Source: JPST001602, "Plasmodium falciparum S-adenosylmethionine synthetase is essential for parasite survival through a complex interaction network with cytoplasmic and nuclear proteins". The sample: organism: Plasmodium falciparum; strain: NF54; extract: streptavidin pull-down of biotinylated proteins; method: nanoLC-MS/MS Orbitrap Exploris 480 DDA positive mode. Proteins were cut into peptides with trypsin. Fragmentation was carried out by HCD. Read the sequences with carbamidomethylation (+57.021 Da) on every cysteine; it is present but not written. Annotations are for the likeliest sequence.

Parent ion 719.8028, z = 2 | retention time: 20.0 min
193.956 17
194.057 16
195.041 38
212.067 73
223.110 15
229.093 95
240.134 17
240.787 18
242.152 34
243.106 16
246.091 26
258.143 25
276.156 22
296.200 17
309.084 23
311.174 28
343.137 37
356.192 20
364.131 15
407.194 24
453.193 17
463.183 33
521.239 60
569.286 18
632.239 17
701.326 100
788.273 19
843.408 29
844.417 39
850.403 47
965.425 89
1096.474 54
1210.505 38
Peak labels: 212.067 b(2)-NH3 | 229.093 b(2) | 246.091 int. NM | 258.143 y(2)-H2O | 276.156 y(2) | 343.137 b(3) | 407.194 y(3) | 521.239 y(4) | 850.403 y(7) | 965.425 y(8) | 1096.474 y(9) | 1210.505 y(10)
Putative peptide: NNNMDESINMEK 0.99
Monoisotopic mass: 1437.5864 Da
Explained intensity: 52%
Bonds covered: 7 of 11
Neutral mass: 1437.591 Da